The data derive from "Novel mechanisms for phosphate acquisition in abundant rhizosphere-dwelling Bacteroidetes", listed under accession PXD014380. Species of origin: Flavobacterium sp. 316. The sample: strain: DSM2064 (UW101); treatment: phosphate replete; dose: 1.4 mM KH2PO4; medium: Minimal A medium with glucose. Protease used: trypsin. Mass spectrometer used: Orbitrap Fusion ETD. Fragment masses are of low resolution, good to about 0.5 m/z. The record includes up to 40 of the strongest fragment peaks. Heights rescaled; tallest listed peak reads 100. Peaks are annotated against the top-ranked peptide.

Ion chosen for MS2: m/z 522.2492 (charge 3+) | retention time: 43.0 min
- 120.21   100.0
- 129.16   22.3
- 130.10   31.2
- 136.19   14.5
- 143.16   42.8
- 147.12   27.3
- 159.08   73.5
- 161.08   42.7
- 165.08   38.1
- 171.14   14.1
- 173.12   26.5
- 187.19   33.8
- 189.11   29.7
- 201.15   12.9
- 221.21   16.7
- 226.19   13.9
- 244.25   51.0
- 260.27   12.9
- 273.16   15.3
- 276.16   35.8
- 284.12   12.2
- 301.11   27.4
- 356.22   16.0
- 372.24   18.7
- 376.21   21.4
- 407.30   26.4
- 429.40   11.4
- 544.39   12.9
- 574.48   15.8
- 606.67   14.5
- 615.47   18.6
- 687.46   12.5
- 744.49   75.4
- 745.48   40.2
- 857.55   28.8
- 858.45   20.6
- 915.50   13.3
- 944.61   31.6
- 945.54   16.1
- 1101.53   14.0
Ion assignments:
* 147.12 = y1
* 244.25 = y2
* 407.30 = y3
* 544.39 = y4
* 915.50 = y7
* 1101.53 = y8
* 189.11 = b2
* 129.16 = y1-H2O
* 130.10 = y1-NH3
* 226.19 = y2-H2O
* 171.14 = b2-H2O
* 161.08 = a2
* 615.47 = y5 or y9++
* 120.21 = imm(F)
* 136.19 = imm(Y)
* 159.08 = imm(W)
Interpretation: STFQWNWAHYPK
Estimated confidence: very strong, 99%
Chemical formula: C76H97N19O18
Theoretical neutral mass: 1563.7259 Da
Mass error: -0.1 ppm
Matched intensity: 46%
From protein: Phosphoribosylformylglycinamidine synthase (purL, A0ABY0LTL3)
Neutral mass: 1563.726 Da
Order taken from the database: S1-T2, F3-Q4, N6-A8